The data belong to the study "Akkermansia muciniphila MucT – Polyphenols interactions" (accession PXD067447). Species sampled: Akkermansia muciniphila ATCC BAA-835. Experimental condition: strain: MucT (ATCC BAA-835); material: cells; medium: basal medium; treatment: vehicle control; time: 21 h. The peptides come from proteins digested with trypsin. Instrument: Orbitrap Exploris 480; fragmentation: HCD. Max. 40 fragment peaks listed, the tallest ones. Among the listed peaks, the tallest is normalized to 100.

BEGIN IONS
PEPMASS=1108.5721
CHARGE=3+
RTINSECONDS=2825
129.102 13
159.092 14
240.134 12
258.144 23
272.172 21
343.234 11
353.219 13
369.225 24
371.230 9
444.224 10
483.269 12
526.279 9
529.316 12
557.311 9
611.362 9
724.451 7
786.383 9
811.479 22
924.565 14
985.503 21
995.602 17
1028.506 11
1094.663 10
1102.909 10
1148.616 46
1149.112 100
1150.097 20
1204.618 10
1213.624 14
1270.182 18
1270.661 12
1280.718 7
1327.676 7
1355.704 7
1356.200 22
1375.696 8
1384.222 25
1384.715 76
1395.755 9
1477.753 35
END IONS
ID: IGSLWGGDLEPGGWKFLDDADVALSLKNPPR
Confidence: confident
Formula: C152H231N39O45 | Theoretical neutral mass: 3322.6986 Da | Precursor mass error: -1.2 ppm | Matched intensity: 81% | Backbone bonds with an ion: 17 of 30 | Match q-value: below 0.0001 | Protein match: Pseudouridine synthase (Amuc_0242, B2UMD6) | Protein positions: 215-245 | Measured neutral mass: 3322.694 Da | Order not fixed by the main ion series: I1-S3, G7-D8, L9-E10, P11-D18, A20-D21, P30-R31
Fragment annotation: 272.172 = y2, 369.225 = y3, 483.269 = y4, 611.362 = y5, 724.451 = y6, 811.479 = y7, 924.565 = y8, 995.602 = y9, 1094.663 = y10, 1280.718 = y12, 1395.755 = y13, 1148.616 = y21(2+), 1355.704 = y25(2+), 1384.222 = y26(2+), 258.144 = b3, 371.230 = b4, 557.311 = b5, 786.383 = b8, 1028.506 = b10, 1204.618 = y22-17(2+), 1375.696 = y26-17(2+), 240.134 = b3-18, 353.219 = b4-18, 343.234 = a4, 529.316 = a5, 1102.909 = precursor-17(3+), 444.224 = int. GSLW, 526.279 = int. PGGWK, 159.092 = imm(W), 1149.112 = y21(2+) isotope, 1356.200 = y25(2+) isotope, 1384.715 = y26(2+) isotope